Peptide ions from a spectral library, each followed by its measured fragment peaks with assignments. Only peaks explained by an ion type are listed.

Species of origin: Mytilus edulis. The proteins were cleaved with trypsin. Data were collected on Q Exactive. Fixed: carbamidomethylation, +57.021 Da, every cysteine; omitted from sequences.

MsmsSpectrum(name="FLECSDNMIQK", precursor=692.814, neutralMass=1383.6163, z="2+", ms2={1124.47: (21, "y9"), 1106.44: (8, "y9-18"), 995.42: (19, "y8"), 835.40: (20, "y7"), 633.33: (9, "y5"), 519.30: (3, "y4"), 448.15: (3, "internal SDNM"), 388.25: (8, "y3"), 275.17: (10, "y2"), 261.16: (20, "b2"), 258.14: (11, "y2-17"), 257.16: (7, "y2-18"), 242.15: (4, "internal IQ"), 233.16: (71, "a2"), 230.08: (4, "internal DN"), 203.07: (3, "internal SD"), 147.11: (24, "y1"), 130.09: (15, "y1-17"), 129.10: (35, "y1-18"), 120.08: (100, "imm. F"), 102.05: (10, "imm. E"), 101.07: (9, "imm. Q")})
Confidence: 99%

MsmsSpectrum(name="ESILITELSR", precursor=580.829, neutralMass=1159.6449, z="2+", ms2={944.57: (5, "y8"), 831.49: (37, "y7"), 718.41: (56, "y6"), 605.32: (55, "y5"), 504.28: (8, "y4"), 375.23: (8, "y3"), 330.16: (11, "b3"), 312.15: (19, "b3-18"), 262.15: (5, "y2"), 227.17: (6, "internal IL"), 217.08: (11, "b2"), 201.12: (5, "internal SI"), 199.18: (10, "internal IL-28"), 199.07: (14, "b2-18"), 189.09: (4, "a2"), 175.12: (19, "y1"), 173.13: (6, "internal SI-28"), 102.05: (6, "a1"), 86.10: (100, "imm. L/I"), 84.04: (7, "imm. E-18")})
Confidence: 99%

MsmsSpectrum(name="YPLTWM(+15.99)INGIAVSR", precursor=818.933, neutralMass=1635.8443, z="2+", ms2={1312.74: (44, "y12-64"), 1263.65: (58, "y11"), 1199.65: (94, "y11-64"), 1162.60: (34, "y10"), 1098.60: (66, "y10-64"), 976.51: (50, "y9"), 912.52: (60, "y9-64"), 829.48: (53, "y8"), 716.40: (44, "y7"), 602.36: (15, "y6"), 457.24: (11, "b4-18"), 432.26: (14, "y4"), 312.19: (21, "internal PLT"), 294.18: (16, "internal PLT-18"), 261.12: (66, "b2"), 242.15: (15, "internal GIA"), 233.13: (21, "a2"), 175.12: (23, "y1"), 159.09: (38, "imm. W"), 136.08: (100, "imm. Y")})
Confidence: 99%

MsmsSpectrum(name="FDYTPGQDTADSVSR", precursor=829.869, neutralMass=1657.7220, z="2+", ms2={1132.52: (100, "y11"), 1035.47: (23, "y10"), 978.44: (5, "y9"), 850.39: (18, "y8"), 735.36: (17, "y7"), 634.31: (3, "y6"), 566.77: (18, "y11^2"), 558.25: (4, "y11-17^2"), 527.21: (4, "b4"), 481.21: (4, "y9-17^2"), 448.25: (20, "y4"), 426.17: (6, "b3"), 398.17: (3, "a3"), 380.15: (3, "internal DYT"), 362.13: (4, "internal DYT-18"), 283.14: (4, "internal PGQ"), 265.12: (4, "internal YT"), 263.10: (17, "b2"), 247.11: (2, "internal YT-18"), 237.12: (3, "internal YT-28"), 235.11: (5, "a2"), 175.12: (4, "y1"), 136.08: (27, "imm. Y"), 120.08: (17, "imm. F")})
Confidence: 99%

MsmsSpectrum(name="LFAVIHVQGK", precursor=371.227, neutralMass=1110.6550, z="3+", ms2={681.40: (4, "b6"), 568.32: (7, "y5"), 431.26: (5, "b4"), 350.22: (4, "internal VIH"), 341.20: (4, "b6^2"), 332.19: (4, "y3"), 284.66: (5, "y5^2"), 261.16: (7, "b2"), 233.16: (21, "a2"), 219.11: (6, "internal FA"), 204.13: (21, "y2"), 191.12: (4, "internal FA-28"), 186.12: (3, "y2-18"), 171.11: (5, "internal AV"), 147.11: (9, "y1"), 143.12: (19, "internal AV-28"), 130.09: (6, "y1-17"), 129.10: (14, "y1-18"), 120.08: (47, "imm. F"), 110.07: (13, "imm. H"), 86.10: (100, "imm. L/I"), 84.08: (15, "imm. K-17")})
Confidence: 99%

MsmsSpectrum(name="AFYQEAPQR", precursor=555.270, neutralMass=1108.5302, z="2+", ms2={891.43: (37, "y7"), 728.37: (36, "y6"), 711.34: (14, "y6-17"), 600.31: (44, "y5"), 471.26: (31, "y4"), 400.23: (23, "y3"), 383.20: (16, "y3-17"), 355.68: (10, "y6-18^2"), 303.18: (8, "y2"), 292.13: (15, "internal YQ"), 226.12: (8, "internal PQ"), 219.11: (15, "b2"), 191.12: (41, "a2"), 175.12: (35, "y1"), 136.08: (100, "imm. Y"), 120.08: (57, "imm. F"), 101.07: (14, "imm. Q"), 84.04: (18, "imm. E-18")})
Confidence: 99%